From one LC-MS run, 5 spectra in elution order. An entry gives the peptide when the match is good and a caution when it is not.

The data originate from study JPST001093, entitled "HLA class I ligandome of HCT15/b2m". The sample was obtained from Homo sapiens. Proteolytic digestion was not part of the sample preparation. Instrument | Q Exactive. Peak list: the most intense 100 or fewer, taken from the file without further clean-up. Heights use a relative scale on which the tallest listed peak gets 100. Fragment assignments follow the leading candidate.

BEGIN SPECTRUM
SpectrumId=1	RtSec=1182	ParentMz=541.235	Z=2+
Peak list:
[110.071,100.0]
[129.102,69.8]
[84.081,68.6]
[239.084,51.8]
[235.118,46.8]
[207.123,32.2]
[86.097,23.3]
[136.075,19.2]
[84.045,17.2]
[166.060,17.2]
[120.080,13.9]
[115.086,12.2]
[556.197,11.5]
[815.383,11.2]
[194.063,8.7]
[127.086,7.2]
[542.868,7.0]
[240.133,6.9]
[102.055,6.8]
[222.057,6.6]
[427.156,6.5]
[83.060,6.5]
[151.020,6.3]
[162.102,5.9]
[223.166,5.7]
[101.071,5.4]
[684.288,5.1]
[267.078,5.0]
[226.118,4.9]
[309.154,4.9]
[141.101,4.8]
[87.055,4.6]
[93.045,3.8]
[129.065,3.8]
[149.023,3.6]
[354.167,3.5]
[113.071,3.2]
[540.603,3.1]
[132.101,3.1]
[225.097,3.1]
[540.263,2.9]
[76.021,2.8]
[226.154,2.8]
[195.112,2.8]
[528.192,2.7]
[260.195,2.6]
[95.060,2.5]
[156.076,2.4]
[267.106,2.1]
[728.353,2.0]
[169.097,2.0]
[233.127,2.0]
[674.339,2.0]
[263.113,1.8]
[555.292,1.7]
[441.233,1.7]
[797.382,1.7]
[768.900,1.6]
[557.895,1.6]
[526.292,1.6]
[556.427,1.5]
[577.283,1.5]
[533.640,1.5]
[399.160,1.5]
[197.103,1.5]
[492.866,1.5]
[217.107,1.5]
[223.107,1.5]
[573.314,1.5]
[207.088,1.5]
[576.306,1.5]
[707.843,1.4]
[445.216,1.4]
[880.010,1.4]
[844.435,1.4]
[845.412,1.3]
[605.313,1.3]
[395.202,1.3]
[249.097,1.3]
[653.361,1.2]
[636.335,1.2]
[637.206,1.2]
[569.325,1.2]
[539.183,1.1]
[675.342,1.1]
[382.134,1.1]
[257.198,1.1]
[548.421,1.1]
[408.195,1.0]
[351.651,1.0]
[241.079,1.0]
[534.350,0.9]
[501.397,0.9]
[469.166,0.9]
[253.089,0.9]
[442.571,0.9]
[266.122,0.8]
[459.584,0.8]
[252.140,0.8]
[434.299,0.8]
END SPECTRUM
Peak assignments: none made
Best hit: unknown

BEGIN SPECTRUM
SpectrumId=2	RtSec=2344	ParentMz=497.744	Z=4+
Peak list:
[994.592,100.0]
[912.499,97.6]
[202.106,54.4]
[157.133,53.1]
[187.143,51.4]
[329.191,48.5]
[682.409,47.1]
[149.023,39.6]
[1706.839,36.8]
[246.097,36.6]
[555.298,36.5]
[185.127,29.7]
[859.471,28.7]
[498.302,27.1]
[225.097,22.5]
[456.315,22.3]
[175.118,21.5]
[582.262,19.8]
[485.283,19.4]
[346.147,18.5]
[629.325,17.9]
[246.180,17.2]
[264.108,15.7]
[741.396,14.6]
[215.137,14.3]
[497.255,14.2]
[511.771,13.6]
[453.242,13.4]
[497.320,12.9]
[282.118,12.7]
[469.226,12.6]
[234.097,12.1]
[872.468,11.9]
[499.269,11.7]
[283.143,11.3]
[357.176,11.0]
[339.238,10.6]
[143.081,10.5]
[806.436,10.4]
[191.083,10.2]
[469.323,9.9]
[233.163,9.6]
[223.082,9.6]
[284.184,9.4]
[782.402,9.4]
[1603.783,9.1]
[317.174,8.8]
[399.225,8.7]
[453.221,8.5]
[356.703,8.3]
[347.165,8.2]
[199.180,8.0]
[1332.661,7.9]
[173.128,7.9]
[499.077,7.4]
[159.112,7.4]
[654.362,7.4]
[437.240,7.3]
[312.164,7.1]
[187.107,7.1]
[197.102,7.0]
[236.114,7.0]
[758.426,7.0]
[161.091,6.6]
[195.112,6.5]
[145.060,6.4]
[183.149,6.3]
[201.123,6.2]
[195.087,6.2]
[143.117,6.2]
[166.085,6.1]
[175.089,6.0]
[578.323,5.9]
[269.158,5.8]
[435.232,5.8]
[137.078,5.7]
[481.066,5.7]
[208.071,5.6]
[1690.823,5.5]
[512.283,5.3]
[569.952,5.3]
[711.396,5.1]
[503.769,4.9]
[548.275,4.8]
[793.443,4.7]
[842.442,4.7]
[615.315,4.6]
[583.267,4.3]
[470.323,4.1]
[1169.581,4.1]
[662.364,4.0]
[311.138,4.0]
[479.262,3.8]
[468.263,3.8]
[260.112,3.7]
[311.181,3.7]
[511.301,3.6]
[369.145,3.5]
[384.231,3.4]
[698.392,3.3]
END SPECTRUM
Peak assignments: none made
Best hit: unassigned

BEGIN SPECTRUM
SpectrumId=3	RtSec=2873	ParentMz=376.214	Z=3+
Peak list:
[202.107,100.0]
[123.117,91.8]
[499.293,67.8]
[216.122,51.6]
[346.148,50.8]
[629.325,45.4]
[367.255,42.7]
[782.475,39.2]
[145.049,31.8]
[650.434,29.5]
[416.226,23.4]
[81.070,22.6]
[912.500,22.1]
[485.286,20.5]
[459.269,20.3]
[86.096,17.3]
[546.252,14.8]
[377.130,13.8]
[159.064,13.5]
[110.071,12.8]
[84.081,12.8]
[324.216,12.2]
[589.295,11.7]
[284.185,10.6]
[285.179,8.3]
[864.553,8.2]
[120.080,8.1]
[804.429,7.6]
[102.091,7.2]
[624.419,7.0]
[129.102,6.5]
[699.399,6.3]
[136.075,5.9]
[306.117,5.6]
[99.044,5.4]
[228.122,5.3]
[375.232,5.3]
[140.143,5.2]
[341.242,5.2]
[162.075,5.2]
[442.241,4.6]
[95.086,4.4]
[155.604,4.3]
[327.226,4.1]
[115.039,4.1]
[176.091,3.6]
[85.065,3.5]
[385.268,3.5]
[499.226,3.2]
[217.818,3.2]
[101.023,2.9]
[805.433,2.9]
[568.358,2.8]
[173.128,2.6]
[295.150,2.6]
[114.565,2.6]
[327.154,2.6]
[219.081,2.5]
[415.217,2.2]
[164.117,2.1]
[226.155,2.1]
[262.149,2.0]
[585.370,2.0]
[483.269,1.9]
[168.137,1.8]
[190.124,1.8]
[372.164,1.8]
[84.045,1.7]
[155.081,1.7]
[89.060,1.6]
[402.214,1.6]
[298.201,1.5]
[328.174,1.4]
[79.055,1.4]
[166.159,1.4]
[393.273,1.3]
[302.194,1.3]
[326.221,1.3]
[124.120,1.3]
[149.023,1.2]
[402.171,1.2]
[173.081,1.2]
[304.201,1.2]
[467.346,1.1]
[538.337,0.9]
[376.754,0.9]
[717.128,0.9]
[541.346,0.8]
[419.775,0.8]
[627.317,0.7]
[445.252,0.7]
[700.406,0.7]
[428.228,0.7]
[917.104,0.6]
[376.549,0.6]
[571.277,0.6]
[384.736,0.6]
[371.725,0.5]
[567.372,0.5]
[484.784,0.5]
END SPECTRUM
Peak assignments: none made
Best hit: unidentified

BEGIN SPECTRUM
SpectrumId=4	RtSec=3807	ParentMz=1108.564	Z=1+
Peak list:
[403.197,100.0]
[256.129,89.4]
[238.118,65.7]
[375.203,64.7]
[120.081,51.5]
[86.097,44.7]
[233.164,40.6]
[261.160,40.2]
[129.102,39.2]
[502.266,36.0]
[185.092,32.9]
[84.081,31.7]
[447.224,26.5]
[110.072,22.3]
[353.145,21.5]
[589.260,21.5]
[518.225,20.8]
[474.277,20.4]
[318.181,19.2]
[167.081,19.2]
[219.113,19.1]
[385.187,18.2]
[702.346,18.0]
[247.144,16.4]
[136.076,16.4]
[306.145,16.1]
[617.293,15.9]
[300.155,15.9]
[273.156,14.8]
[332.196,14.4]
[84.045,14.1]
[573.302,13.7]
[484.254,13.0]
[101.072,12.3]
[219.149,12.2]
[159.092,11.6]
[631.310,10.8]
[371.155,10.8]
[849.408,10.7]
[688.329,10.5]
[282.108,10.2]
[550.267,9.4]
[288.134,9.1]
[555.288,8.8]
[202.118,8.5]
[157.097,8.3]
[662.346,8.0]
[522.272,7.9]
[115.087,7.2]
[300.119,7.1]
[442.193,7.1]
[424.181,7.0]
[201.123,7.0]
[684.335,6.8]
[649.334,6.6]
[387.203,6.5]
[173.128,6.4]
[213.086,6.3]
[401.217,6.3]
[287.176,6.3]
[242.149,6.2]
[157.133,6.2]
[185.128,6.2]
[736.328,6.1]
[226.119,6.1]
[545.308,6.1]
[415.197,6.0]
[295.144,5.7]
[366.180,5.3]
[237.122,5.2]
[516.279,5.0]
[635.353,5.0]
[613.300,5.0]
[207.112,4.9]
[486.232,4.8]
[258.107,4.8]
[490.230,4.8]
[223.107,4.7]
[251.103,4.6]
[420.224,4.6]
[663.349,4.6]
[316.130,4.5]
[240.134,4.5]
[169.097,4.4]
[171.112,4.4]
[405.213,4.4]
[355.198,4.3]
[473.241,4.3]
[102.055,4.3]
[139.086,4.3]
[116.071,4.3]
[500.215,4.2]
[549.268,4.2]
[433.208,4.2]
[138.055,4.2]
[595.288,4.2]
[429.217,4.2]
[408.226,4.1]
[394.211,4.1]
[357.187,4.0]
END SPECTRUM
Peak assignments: 662.346 y7+ | 261.160 b2+ | 332.196 b3+ | 447.224 b4+ | 631.310 b6+ | 702.346 b7+ | 849.408 b8+ | 242.149 y3-H2O+ | 613.300 b6-H2O+ | 684.335 b7-H2O+ | 233.164 a2+ | 86.097 Imm-L/I | 120.081 Imm-F | 663.349 y7+ isotope
Best hit: FLADPSAFVAA
Reliability: probable, 90%

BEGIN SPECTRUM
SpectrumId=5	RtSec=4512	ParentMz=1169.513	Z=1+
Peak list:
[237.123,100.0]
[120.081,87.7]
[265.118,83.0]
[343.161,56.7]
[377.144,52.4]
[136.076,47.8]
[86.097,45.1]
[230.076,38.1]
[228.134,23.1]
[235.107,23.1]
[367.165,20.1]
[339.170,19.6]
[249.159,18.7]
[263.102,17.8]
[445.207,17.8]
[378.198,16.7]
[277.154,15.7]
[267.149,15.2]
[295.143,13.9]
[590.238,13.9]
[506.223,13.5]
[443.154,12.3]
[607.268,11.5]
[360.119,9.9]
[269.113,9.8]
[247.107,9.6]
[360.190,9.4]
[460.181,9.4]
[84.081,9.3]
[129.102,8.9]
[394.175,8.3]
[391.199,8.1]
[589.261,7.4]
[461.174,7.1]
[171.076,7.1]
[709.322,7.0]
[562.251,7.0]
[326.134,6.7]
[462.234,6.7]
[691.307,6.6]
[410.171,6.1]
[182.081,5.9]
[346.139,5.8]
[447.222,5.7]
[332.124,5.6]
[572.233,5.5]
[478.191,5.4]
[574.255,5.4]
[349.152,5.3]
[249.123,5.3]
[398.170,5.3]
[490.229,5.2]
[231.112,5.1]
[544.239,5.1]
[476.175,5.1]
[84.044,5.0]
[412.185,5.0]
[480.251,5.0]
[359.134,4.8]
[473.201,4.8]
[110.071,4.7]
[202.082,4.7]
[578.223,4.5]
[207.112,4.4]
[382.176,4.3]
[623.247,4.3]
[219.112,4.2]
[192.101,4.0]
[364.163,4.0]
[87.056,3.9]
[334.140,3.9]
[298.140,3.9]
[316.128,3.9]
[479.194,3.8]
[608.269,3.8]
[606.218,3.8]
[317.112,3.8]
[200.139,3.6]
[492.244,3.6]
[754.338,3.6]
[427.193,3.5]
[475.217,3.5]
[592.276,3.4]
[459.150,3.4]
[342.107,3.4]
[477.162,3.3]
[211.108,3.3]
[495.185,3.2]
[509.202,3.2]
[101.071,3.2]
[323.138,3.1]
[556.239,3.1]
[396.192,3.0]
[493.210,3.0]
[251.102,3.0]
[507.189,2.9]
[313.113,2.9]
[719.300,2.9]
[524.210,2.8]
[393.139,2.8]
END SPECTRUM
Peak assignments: 182.081 y1+ | 269.113 y2+ | 265.118 b2+ | 378.198 b3+ | 492.244 b4+ | 607.268 b5+ | 754.338 b6+ | 251.102 y2-H2O+ | 398.170 y3-H2O+ | 475.217 b4-NH3+ | 589.261 b5-H2O+ | 590.238 b5-NH3+ | 237.123 a2+ | 343.161 LND internal | 364.163 FFS-H2O internal | 377.144 NDF internal | 382.176 FFS internal | 391.199 YLN internal | 410.171 DFF internal | 490.229 LNDF internal | 506.223 YLND internal | 524.210 NDFF internal | 86.097 Imm-L/I | 87.056 Imm-N | 120.081 Imm-F | 136.076 Imm-Y | 608.269 b5+ isotope
Best hit: TYLNDFFSY
Reliability: probable, 95%